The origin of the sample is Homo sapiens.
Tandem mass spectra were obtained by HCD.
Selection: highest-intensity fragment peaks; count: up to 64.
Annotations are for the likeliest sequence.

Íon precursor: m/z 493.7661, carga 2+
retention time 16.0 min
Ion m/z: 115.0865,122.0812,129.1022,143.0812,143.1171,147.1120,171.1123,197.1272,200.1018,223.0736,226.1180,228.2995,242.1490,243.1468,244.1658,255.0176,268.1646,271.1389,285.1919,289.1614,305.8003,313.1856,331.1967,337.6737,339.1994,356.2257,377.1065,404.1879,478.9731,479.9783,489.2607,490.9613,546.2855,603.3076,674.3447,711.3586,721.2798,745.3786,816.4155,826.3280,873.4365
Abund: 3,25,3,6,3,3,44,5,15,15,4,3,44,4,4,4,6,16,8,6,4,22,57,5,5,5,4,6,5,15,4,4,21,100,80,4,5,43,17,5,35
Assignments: 147.1120 = y1 +K | 331.1967 = y3 +PS | 489.2607 = y5 +GT | 546.2855 = y6 +G | 603.3076 = y7 +G | 674.3447 = y8 +A | 337.6737 = y8++ | 745.3786 = y9 +A | 816.4155 = y10 +A | 873.4365 = y11 +G | 171.1123 = b2 +LG | 242.1490 = b3 +A | 313.1856 = b4 +A | 129.1022 = y1-H2O | 143.1171 = a2 | 285.1919 = a4 | 115.0865 = internal AA-CO | 143.0812 = internal AA | 200.1018 = internal GAA | 271.1389 = internal GAAA
Call: LGAAAGGGTPSK [0.99]
Elemental formula: C41H71N13O15
Mass error: -1.6 ppm
Protein's organism: Homo sapiens
Observed mass: 985.518 Da